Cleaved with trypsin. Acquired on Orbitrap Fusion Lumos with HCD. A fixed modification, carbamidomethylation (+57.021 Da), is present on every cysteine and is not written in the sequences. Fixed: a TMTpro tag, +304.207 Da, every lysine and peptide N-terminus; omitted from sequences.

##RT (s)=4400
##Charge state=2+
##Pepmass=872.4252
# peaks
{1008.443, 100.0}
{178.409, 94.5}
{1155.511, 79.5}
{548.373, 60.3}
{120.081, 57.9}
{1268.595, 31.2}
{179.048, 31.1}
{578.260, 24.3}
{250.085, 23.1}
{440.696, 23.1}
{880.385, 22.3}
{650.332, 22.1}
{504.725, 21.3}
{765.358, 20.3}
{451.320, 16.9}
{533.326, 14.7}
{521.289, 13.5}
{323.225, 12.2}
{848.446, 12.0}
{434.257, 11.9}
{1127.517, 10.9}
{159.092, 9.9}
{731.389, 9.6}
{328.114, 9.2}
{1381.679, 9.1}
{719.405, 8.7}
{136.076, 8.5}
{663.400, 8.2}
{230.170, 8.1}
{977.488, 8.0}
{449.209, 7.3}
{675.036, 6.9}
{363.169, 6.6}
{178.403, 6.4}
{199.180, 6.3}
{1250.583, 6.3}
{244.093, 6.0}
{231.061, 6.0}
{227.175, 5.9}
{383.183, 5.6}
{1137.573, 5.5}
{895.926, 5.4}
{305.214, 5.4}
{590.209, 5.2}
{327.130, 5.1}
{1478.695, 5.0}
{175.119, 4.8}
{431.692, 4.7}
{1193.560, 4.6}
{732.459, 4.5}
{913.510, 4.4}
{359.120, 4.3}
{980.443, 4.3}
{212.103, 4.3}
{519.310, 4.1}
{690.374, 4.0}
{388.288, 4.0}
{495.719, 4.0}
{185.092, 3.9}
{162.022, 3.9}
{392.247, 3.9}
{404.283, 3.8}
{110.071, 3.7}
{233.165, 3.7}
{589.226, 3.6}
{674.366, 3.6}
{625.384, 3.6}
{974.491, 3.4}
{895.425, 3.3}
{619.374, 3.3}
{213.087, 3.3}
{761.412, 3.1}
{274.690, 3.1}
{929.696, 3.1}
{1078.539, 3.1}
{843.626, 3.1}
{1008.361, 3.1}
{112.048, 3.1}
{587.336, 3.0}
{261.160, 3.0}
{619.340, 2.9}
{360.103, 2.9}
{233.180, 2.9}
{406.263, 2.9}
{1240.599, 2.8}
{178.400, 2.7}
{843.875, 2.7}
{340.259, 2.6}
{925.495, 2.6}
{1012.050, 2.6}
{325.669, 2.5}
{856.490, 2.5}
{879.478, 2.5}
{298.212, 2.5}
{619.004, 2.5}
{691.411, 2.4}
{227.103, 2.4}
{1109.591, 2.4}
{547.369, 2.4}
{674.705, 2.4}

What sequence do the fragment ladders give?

A precursor at m/z 872.4252 with charge 2+ means a neutral mass of 1742.836 Da.

y series, C-terminal residue first, counted from water plus a proton (19.018):
y1 179.048: +160.030 = C(+57.02)
y2 250.085: +71.037 = A
y3 363.169: +113.084 = L/I
Step from the final y ion to the whole peptide (MH+): 1380.67 = an open gap

Reading from the N-terminal end, the b series starts at a proton (1.007):
b1 392.247: +391.240 = S with the terminal +304.21
b2 521.289: +129.042 = E
b3 650.332: +129.043 = E
b4 765.358: +115.026 = D
b5 880.385: +115.027 = D
b6 1008.443: +128.058 = Q
b7 1155.511: +147.068 = F
b8 1268.595: +113.084 = L/I
b9 1381.679: +113.084 = L/I
MH+ less water exceeds the last b ion by 344.15, corresponding to an open gap

With a calculated mass of 1742.836 Da, SEEDDQFIILAC is the matched peptide. The masses do not tell L from I, so that choice is not read from the ladders.

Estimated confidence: almost certain
Peaks accounted for: 179.048 -> y1, 250.085 -> y2, 363.169 -> y3, 392.247 -> b1, 521.289 -> b2, 650.332 -> b3, 765.358 -> b4, 880.385 -> b5, 1008.443 -> b6, 1155.511 -> b7, 1268.595 -> b8, 1381.679 -> b9, 1250.583 -> b8-H2O, 980.443 -> a6, 1127.517 -> a7, 1240.599 -> a8, 199.180 -> II-CO internal, 227.175 -> II internal, 231.061 -> DD internal, 233.165 -> FI-CO internal, 244.093 -> DQ internal, 261.160 -> FI internal, 298.212 -> ILA internal, 340.259 -> IIL internal, 359.120 -> DDQ internal, 360.103 -> EDD internal, 120.081 -> imm(F), 305.214 -> cleaved tag